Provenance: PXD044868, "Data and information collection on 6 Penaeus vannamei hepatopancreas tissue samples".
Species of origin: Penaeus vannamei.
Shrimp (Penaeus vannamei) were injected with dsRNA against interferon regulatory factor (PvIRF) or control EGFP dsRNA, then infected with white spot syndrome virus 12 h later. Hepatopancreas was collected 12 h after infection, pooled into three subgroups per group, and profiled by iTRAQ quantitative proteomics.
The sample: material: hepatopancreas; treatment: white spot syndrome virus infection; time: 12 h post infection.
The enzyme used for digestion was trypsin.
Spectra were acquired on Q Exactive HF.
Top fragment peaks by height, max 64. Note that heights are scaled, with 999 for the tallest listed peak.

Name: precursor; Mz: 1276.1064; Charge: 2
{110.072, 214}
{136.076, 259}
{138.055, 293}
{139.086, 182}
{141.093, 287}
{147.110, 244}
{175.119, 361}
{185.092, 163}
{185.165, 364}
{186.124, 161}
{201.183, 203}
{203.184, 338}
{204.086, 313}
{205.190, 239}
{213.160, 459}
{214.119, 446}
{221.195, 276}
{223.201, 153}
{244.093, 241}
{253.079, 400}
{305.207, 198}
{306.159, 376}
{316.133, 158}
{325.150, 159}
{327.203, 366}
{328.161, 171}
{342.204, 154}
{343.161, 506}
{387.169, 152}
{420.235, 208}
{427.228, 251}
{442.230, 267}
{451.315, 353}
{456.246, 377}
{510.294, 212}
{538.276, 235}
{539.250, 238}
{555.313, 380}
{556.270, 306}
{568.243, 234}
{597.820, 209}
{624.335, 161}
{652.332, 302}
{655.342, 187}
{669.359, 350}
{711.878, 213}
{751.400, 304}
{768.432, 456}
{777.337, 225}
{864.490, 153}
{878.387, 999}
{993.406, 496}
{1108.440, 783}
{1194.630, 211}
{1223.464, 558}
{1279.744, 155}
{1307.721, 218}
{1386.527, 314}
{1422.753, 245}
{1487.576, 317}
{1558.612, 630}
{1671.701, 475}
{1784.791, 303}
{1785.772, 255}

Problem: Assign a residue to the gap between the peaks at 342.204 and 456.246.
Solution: Here the gap is 114.042, a match for asparagine (N) with its residue mass of 114.043.

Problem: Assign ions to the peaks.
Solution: 175.119 y1; 306.159 y2; 777.337 y7; 878.387 y8; 993.406 y9; 1108.440 y10; 213.160 b2; 342.204 b3; 456.246 b4; 555.313 b5; 669.359 b6; 768.432 b7; 652.332 b6-17; 751.400 b7-17; 864.490 b8-17; 185.165 a2; 325.150 internal VEN-18; 327.203 internal NVI; 328.161 internal NVN; 343.161 internal VEN; 387.169 internal TGPM; 427.228 internal NVNV; 442.230 internal VENV; 136.076 immonium Y

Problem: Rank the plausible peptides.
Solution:
#1 IVENVNVIIATYNDDTGPMGEMR, 0.99

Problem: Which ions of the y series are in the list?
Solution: y1, y2, y7, y8, y9 and y10.

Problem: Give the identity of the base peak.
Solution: The ion y8 gives the peak at m/z 878.387; it corresponds to the last 8 residues (TGPMGEMR), charge 1+.

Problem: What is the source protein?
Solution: Elongation factor 2 (C7M84_017234, A0A423SKS4), residues 187 to 209 (other genes whose proteins hold it: 2).